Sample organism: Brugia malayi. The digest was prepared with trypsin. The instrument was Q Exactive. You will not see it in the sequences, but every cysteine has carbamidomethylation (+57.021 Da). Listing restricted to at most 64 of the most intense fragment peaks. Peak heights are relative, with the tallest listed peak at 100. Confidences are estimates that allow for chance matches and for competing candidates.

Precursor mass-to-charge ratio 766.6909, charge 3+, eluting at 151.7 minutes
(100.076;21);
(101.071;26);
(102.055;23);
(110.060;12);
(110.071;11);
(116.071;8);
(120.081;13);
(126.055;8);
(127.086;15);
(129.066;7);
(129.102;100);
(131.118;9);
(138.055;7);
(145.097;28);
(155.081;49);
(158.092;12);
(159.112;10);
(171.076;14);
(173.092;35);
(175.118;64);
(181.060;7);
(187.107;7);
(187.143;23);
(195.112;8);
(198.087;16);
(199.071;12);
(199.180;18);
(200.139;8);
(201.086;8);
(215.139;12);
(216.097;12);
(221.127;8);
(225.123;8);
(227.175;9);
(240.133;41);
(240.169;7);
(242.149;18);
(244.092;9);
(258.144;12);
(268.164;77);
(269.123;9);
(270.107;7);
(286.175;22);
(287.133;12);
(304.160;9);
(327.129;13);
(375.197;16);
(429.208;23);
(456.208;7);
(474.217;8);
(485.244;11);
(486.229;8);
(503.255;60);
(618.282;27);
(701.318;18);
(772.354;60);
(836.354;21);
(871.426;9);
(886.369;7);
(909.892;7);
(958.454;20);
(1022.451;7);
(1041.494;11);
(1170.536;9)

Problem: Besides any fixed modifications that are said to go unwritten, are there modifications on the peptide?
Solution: Yes, modified as follows: oxidation on M11 and oxidation on M15.

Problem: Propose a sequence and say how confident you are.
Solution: ATLLQSEKEEM[Oxidation]SVAM[Oxidation]DQAER 0.99

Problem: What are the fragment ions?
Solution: 268.164 is b3-H2O, 175.118 is y1, 503.255 is y4, 772.354 is y7-CH4SO, 155.081 is b2-H2O, 240.133 is internal SVA-H2O, 173.092 is b2, 145.097 is a2, 618.282 is y5, 101.071 is immonium Q, 102.055 is immonium E, 286.175 is b3, 836.354 is y7, 958.454 is y9-CH4SO, 701.318 is y6-CH4SO, 375.197 is y3, 258.144 is internal SVA, 158.092 is y1-NH3, 287.133 is y2-NH3, 485.244 is y4-H2O, 304.160 is y2, 871.426 is y8-CH4SO, 486.229 is y4-NH3, 474.217 is internal SEKE, 1022.451 is y9, 886.369 is y15++

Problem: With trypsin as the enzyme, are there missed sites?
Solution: missed=1; after K8.